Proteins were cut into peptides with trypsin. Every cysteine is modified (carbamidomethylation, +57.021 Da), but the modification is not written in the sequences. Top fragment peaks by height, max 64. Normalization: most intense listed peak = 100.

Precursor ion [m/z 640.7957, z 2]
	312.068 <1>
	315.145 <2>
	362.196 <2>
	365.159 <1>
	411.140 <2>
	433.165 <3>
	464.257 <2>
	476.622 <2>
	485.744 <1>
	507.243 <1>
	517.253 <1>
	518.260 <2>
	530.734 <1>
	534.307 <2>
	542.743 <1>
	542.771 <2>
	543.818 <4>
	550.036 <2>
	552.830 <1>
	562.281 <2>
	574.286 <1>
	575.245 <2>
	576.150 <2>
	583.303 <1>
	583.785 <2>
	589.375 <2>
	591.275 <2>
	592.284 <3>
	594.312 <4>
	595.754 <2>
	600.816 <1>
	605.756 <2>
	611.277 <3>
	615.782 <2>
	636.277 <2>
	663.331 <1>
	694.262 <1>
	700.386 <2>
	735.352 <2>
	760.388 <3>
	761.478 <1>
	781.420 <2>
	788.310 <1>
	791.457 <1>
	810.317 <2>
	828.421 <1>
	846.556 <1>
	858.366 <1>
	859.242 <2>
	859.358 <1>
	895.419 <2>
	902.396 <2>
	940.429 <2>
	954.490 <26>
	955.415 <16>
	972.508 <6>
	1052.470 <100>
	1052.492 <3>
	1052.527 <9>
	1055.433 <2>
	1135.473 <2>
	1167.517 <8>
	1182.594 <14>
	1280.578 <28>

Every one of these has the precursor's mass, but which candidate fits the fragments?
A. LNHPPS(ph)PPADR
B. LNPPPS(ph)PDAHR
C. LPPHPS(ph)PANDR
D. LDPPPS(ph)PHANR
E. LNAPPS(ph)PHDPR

LDPPPS(ph)PHANR, listed as D. Number of matched b and y ions: 1 for A, 2 for B, 1 for C, 4 for D and 2 for E.

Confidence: 0.99
Peak labels: y5 = 594.312, y7 = 858.366, y8 = 955.415, y9 = 1052.470, y6-H3PO4 = 663.331, y7-H3PO4 = 760.388, y9-H3PO4 = 954.490, y10-H2O^2 = 575.245, parent = 1280.578